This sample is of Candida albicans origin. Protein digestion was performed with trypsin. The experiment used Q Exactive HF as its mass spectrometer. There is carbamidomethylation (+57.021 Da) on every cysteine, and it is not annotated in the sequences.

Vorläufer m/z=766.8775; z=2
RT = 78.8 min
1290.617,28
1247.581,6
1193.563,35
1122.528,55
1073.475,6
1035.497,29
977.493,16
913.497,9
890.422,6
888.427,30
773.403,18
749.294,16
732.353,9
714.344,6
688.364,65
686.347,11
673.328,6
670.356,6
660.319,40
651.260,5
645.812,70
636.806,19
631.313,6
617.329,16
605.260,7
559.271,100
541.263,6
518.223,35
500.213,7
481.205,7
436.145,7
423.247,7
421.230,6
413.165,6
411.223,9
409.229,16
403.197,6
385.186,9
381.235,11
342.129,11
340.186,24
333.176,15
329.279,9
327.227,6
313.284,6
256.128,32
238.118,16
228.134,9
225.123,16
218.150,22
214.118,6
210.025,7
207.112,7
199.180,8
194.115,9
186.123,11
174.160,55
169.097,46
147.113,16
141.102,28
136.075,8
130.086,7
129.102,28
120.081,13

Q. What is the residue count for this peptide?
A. Length: 14 residues.

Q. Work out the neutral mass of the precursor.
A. 1531.740 Da, which is the difference m/z − 1.00728 multiplied by 2.

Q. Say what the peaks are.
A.
120.081 → imm F
129.102 → y(1)-H2O
130.086 → y(1)-NH3
141.102 → internal-PA-CO
147.113 → y(1)
169.097 → internal-PA
218.150 → y(2)
225.123 → b(2)-H2O
238.118 → internal-PAS-H2O
256.128 → internal-PAS
333.176 → y(3)
340.186 → b(3)
342.129 → internal-PED
403.197 → internal-PASF
411.223 → b(4)
413.165 → internal-PEDA
518.223 → internal-PASFD
541.263 → y(5)-H2O
559.271 → y(5)
636.806 → y(12)-H2O^2
645.812 → y(12)^2
660.319 → y(6)
773.403 → y(7)
888.427 → y(8)
1035.497 → y(9)
1122.528 → y(10)
1193.563 → y(11)
1290.617 → y(12)

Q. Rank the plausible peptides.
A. [Acetyl]-SLPASFDLTPEDAK (very high, 99%)